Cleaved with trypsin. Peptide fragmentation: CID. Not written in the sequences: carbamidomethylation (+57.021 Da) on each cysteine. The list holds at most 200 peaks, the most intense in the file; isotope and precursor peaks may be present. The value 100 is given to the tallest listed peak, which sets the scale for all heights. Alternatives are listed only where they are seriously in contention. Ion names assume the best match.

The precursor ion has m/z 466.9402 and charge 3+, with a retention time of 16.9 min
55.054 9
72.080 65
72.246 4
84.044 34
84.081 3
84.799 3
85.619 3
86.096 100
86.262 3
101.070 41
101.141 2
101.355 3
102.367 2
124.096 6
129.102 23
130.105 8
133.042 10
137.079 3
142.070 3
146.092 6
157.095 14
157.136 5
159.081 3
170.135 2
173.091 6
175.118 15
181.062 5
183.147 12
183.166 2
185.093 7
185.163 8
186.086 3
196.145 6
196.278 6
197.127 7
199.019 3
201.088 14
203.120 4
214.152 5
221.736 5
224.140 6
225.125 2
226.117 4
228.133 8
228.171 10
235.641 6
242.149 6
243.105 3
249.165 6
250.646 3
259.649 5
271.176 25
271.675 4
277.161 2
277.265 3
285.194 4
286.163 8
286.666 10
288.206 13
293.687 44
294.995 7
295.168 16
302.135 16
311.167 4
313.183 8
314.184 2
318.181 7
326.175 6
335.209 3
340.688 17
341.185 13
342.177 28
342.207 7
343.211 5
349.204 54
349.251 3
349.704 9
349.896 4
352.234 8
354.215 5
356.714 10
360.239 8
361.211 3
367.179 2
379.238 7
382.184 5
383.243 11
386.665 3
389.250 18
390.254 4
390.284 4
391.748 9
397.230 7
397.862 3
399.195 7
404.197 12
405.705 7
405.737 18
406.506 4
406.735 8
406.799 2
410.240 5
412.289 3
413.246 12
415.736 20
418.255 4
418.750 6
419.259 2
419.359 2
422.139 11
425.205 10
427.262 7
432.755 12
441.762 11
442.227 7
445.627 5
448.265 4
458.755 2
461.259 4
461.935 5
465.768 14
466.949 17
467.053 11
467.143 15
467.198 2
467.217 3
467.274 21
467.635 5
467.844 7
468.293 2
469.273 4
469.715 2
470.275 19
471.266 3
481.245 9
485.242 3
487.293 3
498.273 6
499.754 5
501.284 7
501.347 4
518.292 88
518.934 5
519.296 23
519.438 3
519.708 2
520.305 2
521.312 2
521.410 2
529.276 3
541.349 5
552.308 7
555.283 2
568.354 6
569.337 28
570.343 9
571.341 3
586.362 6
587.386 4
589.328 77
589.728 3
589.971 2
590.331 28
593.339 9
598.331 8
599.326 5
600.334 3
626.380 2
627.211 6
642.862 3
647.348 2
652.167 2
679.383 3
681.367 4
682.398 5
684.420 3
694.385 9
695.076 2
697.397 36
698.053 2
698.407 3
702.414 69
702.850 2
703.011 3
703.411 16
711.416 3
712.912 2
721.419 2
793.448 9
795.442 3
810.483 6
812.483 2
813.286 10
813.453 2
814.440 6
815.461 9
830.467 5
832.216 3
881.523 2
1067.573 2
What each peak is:
m/z 72.08: immonium V
m/z 84.04: immonium E-H2O
m/z 84.08: immonium K-NH3
m/z 86.10: immonium L/I
m/z 101.07: immonium Q
m/z 129.10: GV-CO internal
m/z 157.10: GV internal
m/z 173.09: AE-CO internal
m/z 175.12: y1
m/z 186.09: NA internal
m/z 201.09: AE internal
m/z 214.15: QL-CO internal
m/z 228.13: VQ internal
m/z 228.17: b2
m/z 235.64: b5²⁺
m/z 242.15: QL internal
m/z 250.65: y4-H2O²⁺
m/z 259.65: y4²⁺
m/z 271.18: y2-NH3
m/z 286.16: y5-H2O²⁺
m/z 288.21: y2
m/z 295.17: y5²⁺
m/z 302.14: AET internal
m/z 314.18: KNA internal
m/z 340.69: b7-NH3²⁺
m/z 342.18: NAGV internal
m/z 342.21: b3
m/z 349.20: b7²⁺
m/z 349.70: b7²⁺ iso1
m/z 389.25: y3
m/z 390.25: y3 iso1
m/z 397.23: b8-NH3²⁺
m/z 405.74: b8²⁺
m/z 406.74: y7-H2O²⁺
m/z 413.25: b4
m/z 415.74: y7²⁺
m/z 432.76: b9-NH3²⁺
m/z 442.23: QLAE internal
m/z 461.26: precursor-NH3³⁺
m/z 470.28: b5
m/z 518.29: y4
m/z 519.30: y4 iso1
m/z 552.31: b6-NH3
m/z 569.34: b6
m/z 570.34: b6 iso1
m/z 589.33: y5
m/z 590.33: y5 iso1
m/z 679.38: b7-H2O
m/z 697.40: b7
m/z 702.41: y6
m/z 793.45: b8-NH3
m/z 810.48: b8
m/z 813.45: y7-NH3
m/z 830.47: y7
m/z 881.52: b9
Candidate: VKNAGVQLAETLR
P(correct): 99%
Alternative assignments: none close
Elemental formula: C60H107N19O19
Matched intensity: 57%
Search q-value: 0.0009
Observed mass: 1397.799 Da
Residues whose order the peaks leave open: V1-K2